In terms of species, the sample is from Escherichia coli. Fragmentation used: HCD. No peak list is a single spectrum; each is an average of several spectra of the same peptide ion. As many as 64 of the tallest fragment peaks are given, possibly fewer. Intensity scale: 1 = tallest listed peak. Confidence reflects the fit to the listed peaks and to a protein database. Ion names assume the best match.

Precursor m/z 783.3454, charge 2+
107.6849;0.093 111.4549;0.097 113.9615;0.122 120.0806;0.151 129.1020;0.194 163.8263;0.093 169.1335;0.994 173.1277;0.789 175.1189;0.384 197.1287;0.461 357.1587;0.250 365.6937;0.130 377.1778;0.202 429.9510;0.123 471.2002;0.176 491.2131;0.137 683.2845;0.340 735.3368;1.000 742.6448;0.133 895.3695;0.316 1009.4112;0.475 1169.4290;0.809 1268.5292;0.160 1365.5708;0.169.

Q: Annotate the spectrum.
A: immonium F = 120.08 | PV-CO internal = 169.13 | a2 = 173.13 | y1 = 175.12 | PV internal = 197.13 | PVC(cam) internal = 357.16 | y3 = 377.18 | PVC(cam)N internal = 471.20 | y4 = 491.21 | y11^2 = 683.28 | y6 = 735.34 | y7 = 895.37 | y8 = 1009.41 | y9 = 1169.43 | y10 = 1268.53 | y11 = 1365.57

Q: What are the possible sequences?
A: SIPVC(cam)NC(cam)PFNSDR (high)

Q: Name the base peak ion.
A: The signal at m/z 735.3368 is annotated y6: the last 6 residues (PFNSDR), charge 1+.